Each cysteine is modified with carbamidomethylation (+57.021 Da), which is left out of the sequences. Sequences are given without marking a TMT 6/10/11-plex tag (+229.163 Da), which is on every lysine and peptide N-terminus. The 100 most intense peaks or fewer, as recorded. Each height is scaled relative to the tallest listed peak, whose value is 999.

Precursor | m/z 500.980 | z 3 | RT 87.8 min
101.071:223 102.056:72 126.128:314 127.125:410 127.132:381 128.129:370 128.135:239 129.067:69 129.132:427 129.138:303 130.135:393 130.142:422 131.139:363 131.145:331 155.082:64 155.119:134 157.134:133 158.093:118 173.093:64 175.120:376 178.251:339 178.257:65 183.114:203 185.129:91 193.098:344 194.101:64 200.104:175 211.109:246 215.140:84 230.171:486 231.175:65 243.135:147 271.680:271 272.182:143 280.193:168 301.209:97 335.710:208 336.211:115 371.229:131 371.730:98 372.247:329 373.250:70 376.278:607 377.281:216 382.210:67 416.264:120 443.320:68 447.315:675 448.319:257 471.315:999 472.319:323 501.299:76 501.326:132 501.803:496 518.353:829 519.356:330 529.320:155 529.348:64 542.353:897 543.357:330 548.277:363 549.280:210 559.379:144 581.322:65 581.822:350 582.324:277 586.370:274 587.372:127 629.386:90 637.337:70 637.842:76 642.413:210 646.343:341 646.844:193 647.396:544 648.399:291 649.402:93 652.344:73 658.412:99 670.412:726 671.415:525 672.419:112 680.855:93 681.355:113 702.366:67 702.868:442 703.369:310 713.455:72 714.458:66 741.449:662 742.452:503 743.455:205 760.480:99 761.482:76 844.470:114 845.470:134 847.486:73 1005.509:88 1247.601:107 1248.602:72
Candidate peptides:
#1 AAVAQALEAAK: secure
Modified residues: only the fixed ones
Formula: C61[13C]8H119N15[15N]2O19
Calculated monoisotopic mass: 1499.9077 Da
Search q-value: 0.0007
Observed mass: 1499.918 Da
Explained peaks: 376.28 y1; 447.32 y2; 518.35 y3; 647.40 y4; 760.48 y5; 416.26 y6++; 301.21 b1; 372.25 b2; 471.32 b3; 542.35 b4; 670.41 b5; 741.45 b6; 629.39 y4-H2O; 443.32 a3; 642.41 a5; 713.46 a6; 157.13 internal AL-CO; 185.13 internal AL; 200.10 internal AQ; 215.14 internal LE-CO; 243.14 internal LE; 101.07 imm. Q; 102.06 imm. E; 230.17 tag ion; 126.13 tag reporter; 127.13 tag reporter; 127.13 tag reporter; 128.13 tag reporter; 128.14 tag reporter; 129.13 tag reporter; 129.14 tag reporter; 130.14 tag reporter; 130.14 tag reporter; 131.14 tag reporter; 131.15 tag reporter; 231.18 tag ion iso1; 373.25 b2 iso1; 377.28 y1 iso1; 448.32 y2 iso1; 472.32 b3 iso1; 519.36 y3 iso1; 543.36 b4 iso1; 648.40 y4 iso1; 649.40 y4 iso2; 671.42 b5 iso1; 672.42 b5 iso2; 714.46 a6 iso1; 742.45 b6 iso1; 743.46 b6 iso2; 761.48 y5 iso1

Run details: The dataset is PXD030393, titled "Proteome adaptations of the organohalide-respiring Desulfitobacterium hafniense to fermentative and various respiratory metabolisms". Species sampled: Desulfitobacterium hafniense DCB-2. The sample: strain: DCB-2; material: cells; extract: OFF-Gel peptide fraction; fraction: 08. Digestion: trypsin. Fragmentation: HCD; instrument: Orbitrap Fusion Lumos.